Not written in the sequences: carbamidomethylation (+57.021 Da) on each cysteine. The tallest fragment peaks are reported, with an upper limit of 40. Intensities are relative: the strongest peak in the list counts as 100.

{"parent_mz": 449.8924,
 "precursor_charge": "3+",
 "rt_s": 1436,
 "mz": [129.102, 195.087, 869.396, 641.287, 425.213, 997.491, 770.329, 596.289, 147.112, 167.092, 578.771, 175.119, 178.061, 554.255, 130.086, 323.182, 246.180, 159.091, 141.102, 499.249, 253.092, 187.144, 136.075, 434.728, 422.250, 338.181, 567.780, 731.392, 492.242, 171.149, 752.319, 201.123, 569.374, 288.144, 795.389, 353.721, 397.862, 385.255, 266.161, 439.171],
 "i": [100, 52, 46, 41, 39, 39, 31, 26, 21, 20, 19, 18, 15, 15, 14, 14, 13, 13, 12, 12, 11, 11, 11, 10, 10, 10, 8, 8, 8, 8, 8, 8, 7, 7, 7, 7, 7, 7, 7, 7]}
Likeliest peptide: [Carbamyl]-IGHKVESESYR
Match confidence: almost certain
Could also be: none found
Calculated monoisotopic mass: 1346.6579 Da | Precursor mass error: -1.9 ppm | Source protein: Enolase-phosphatase E1 (ENOPH1, Q9UHY7) | Position in protein: 184-194 | Order not shown by the fragments: none
Fragment ions: 129.102 a1 | 136.075 imm. Y | 167.092 int GH-CO | 175.119 y1 | 195.087 int GH | 266.161 int HK | 323.182 a3 | 338.181 y2 | 397.862 y10(3+) | 422.250 int GHKV | 425.213 y3 | 499.249 y8(2+) | 554.255 y4 | 567.780 y9(2+) | 578.771 b10-NH3(2+) | 596.289 y10(2+) | 641.287 y5 | 752.319 y6-H2O | 770.329 y6 | 869.396 y7 | 997.491 y8

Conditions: Sample species: Homo sapiens. Sample details: clinical group: histologically normal; time: fetal; material: testis; extract: basic reversed-phase peptide fractionation; method: basic reversed-phase fractionation, LTQ Orbitrap Elite; fraction: 08. Digestion was done with trypsin. Fragmented by HCD.